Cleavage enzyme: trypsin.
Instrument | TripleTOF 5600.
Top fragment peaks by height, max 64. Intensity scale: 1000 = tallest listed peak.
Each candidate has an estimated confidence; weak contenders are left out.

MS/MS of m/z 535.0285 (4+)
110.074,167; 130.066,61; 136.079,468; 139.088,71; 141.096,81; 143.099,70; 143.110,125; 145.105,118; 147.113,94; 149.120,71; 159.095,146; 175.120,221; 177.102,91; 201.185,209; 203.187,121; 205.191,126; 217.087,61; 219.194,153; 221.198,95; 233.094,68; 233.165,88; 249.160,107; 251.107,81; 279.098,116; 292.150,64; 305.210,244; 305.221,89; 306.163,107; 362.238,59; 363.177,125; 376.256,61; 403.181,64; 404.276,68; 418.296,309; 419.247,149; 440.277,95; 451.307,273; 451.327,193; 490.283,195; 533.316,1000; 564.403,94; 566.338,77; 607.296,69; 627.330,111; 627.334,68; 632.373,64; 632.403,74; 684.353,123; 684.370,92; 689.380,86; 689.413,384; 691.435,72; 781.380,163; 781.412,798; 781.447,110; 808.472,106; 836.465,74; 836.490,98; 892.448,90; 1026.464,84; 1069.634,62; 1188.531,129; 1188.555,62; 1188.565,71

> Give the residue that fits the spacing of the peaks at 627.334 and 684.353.
For a gap of 57.019, the match is glycine (G), with residue mass 57.021.

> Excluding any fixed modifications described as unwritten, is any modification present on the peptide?
Yes. Mods: an iTRAQ 8-plex tag on the N-terminus.

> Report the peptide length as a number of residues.
Its length is 16 residues.

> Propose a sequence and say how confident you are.
1. (itraq8)-IDVGFIYDEPGHAIMR | 99%

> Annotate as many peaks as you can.
110.074 immonium H | 136.079 immonium Y | 175.120 y1 | 279.098 int YD | 306.163 y2 | 363.177 int PGHA | 418.296 b1 | 419.247 y3 | 490.283 y4 | 533.316 b2 | 627.334 y5 | 632.403 b3 | 684.353 y6 | 689.413 b4 | 781.412 y7 | 836.490 b5 | 892.448 y8-H2O | 1188.555 y10

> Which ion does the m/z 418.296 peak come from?
Identity of m/z 418.296: b1 - the first residue (I), charge 1+.

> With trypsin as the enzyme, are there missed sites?
No, none.

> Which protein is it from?
C2 domain-containing protein (MYOF, A0ABI7XJ63), residues 282 to 297.